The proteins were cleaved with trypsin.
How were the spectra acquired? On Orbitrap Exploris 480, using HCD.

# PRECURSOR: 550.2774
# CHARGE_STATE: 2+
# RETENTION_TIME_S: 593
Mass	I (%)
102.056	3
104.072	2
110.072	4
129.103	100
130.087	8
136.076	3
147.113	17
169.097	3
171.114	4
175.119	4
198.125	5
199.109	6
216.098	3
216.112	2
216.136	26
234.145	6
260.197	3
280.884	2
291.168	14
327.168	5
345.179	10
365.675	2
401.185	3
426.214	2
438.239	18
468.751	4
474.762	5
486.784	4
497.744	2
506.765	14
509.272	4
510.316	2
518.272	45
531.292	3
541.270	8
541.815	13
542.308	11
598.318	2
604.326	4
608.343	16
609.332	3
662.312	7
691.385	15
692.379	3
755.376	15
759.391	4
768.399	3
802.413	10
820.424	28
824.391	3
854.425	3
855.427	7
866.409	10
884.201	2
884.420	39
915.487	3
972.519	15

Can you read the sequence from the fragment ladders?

The neutral mass of the precursor (m/z 550.2774, 2+) is 1098.540 Da.

We read the y series from the C-terminus, starting from water plus a proton (19.018):
y1 147.113: +128.095 = K
y2 234.145: +87.032 = S
y3 291.168: +57.023 = G
y4 438.239: +147.071 = F
y6 608.343: +170.104 = possibly A + V, or G + L/I
y7 755.376: +147.033 = M(+15.99)
y8 884.420: +129.044 = E
MH+ minus the last y ion: 215.13 = possibly K + S

b ladder, read from the N-terminal end, beginning with a proton (1.007):
b2 216.136: +215.129 = possibly K + S
b3 345.179: +129.043 = E
b? 662.312: +317.133 = possibly M + W
b? 866.409: +204.097 = possibly F + G
Last b ion to whole peptide (MH+, less water): 215.13 = possibly K + S

Result: [215.129 Da]EM[Oxidation][170.104 Da]FGSK, incomplete where a mass is shown.

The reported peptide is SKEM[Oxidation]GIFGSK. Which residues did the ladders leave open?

SK accounts for the 215.129 gap (calc. 215.127).
GI accounts for the 170.104 gap (calc. 170.106).
Its calculated mass is 1098.538 Da, and the precursor gives 1098.540.

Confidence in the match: 99%
Peak assignments: 147.11 = y1, 234.15 = y2, 291.17 = y3, 438.24 = y4, 608.34 = y6, 755.38 = y7, 884.42 = y8, 506.77 = y9++, 216.14 = b2, 345.18 = b3, 662.31 = b6, 866.41 = b8, 129.10 = y1-H2O, 130.09 = y1-NH3, 691.39 = y7-CH4SO, 820.42 = y8-CH4SO, 474.76 = y9-CH4SO++, 198.13 = b2-H2O, 199.11 = b2-NH3, 327.17 = b3-H2O, 598.32 = b6-CH4SO, 802.41 = b8-CH4SO, 541.27 = p-H2O++, 102.06 = imm. E